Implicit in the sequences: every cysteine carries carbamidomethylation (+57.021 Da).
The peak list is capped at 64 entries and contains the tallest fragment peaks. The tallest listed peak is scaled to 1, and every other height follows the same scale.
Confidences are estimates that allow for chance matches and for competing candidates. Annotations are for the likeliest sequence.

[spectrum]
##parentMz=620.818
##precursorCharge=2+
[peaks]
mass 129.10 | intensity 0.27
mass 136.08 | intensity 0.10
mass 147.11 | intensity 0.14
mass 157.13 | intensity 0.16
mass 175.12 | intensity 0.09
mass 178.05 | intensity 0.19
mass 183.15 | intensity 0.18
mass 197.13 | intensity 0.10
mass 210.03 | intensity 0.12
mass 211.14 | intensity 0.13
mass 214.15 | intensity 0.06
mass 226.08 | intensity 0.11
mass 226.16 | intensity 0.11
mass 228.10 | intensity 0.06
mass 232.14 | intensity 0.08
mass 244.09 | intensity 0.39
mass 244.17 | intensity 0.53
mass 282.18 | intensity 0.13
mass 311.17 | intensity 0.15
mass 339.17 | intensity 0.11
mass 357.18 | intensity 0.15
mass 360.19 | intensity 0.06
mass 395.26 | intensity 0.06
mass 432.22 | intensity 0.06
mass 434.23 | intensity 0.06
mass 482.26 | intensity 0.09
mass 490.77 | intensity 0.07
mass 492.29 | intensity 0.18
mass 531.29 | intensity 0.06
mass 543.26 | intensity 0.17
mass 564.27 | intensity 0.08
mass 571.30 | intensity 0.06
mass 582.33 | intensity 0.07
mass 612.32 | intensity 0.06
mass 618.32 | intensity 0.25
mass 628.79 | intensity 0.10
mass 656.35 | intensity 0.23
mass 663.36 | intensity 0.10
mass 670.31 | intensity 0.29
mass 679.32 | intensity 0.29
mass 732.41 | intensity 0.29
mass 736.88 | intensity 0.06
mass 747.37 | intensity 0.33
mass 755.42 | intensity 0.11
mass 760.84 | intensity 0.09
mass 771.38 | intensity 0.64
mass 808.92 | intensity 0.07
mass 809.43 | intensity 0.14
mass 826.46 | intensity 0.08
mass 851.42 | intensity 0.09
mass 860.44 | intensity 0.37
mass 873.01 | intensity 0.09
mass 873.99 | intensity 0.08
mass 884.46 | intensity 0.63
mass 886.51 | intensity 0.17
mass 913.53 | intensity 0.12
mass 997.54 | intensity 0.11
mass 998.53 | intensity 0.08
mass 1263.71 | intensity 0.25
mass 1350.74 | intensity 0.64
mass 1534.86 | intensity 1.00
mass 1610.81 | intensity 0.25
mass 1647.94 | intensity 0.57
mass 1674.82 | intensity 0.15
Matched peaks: 175.12 -> y1 +R, 360.19 -> y3 +AN, 543.26 -> y5 +S(-h2o)N, 656.35 -> y6 +L, 771.38 -> y7 +D, 884.46 -> y8 +I, 997.54 -> y9 +I, 244.09 -> b2 +EN, 357.18 -> b3 +I, 490.77 -> y9-NH3²⁺, 226.08 -> b2-H2O, 339.17 -> b3-H2O
Best match: ENIIDLS(-h2o)NANR - 0.85; alternatively other - 0.15
Mods: dehydration on S7
Elemental formula: C51H85N17O19
Bonds covered: 7 of 10
Order not shown by the fragments: E1-N2, S7-N8, A9-N10

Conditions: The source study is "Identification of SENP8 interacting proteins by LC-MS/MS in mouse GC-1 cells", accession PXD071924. Taxonomy: Mus musculus. The sample: strain: GC-1 spermatogonial cell line; material: cell lysate; genotype: Flag-SENP8 overexpression; extract: anti-Flag immunoprecipitation, in-gel digest. The sample was digested using trypsin. Mass spectrometer used: Orbitrap Fusion Lumos. The peak lists were processed by MaxQuant, which moves fragments of known charge to their 1+ m/z.